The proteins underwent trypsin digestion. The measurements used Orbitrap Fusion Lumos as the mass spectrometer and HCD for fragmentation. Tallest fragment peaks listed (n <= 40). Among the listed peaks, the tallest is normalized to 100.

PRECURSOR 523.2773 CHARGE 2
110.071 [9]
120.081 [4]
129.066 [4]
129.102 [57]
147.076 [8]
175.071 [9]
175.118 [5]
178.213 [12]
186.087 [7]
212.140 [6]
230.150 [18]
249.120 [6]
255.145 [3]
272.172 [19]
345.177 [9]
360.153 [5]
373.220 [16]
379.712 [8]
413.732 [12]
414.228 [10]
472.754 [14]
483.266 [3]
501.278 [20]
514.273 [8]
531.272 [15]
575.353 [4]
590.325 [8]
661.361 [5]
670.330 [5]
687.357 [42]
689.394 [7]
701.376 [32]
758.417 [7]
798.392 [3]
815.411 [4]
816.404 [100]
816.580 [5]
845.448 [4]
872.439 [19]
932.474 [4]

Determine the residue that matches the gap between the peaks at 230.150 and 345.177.
That is a gap of 115.027, so it matches aspartate (D) (residue mass 115.027).

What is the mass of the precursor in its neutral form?
It comes to 1044.540 Da, via (m/z − 1.00728) × 2.

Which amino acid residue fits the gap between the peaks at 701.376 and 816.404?
The gap amounts to 115.028; the matching residue is aspartate (D) at residue mass 115.027.

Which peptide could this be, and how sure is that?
{"TKDGLC[+57.0215]VPR": "confident, 99%"}

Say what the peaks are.
y1 175.118 | b2-H2O 212.140 | b2 230.150 | y2-NH3 255.145 | y2 272.172 | b3 345.177 | y8++ 472.754 | p-H2O++ 514.273 | y4 531.272 | y6 701.376 | y7-H2O 798.392 | y7 816.404
Further peaks fit a co-eluting peptide: SSGQWQTPR, 2+, precursor 523.76. Ions: b2 175.071 | b4 360.153 | y3 373.220 | y4 501.278 | y5 687.357 | y6 815.411 | y7 872.439